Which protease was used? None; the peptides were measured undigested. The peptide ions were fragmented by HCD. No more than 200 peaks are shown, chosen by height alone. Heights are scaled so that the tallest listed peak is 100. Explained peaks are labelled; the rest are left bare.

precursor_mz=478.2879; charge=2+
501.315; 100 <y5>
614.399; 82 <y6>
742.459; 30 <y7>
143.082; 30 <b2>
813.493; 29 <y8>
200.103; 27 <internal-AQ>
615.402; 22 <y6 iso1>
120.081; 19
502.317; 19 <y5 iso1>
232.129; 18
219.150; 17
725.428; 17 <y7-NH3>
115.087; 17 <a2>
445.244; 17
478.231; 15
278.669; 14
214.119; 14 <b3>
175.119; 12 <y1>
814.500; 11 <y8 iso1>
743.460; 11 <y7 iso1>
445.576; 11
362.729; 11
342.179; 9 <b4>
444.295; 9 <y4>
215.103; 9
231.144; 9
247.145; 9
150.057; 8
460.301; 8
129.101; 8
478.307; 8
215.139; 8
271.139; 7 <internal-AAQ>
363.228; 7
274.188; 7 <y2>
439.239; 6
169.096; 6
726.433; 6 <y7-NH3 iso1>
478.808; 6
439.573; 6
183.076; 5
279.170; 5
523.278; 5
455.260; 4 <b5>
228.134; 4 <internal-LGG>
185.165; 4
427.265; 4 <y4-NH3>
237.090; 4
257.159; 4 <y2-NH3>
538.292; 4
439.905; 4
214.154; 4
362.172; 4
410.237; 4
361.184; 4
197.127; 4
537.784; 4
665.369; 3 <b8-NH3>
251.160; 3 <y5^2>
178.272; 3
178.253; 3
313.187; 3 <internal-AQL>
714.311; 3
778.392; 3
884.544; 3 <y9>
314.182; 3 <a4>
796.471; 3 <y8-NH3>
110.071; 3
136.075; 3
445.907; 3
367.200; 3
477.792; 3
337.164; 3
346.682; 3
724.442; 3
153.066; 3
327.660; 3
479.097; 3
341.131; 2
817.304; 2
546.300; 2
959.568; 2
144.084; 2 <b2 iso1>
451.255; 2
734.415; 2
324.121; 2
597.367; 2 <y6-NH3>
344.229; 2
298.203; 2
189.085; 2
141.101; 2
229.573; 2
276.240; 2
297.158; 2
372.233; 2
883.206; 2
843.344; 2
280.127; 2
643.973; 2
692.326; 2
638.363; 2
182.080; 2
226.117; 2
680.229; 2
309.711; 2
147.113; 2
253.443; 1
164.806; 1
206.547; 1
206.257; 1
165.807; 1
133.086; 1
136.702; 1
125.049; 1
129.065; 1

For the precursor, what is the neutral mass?
A neutral mass of 954.561 Da follows from (m/z − 1.00728) × 2.

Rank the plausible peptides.
AAAQLGGIVR - 99%

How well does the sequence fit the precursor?
Expected m/z 478.2878; deviation +0.2 ppm.

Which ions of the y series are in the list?
y1, y2, y4, y5, y6, y7, y8 and y9.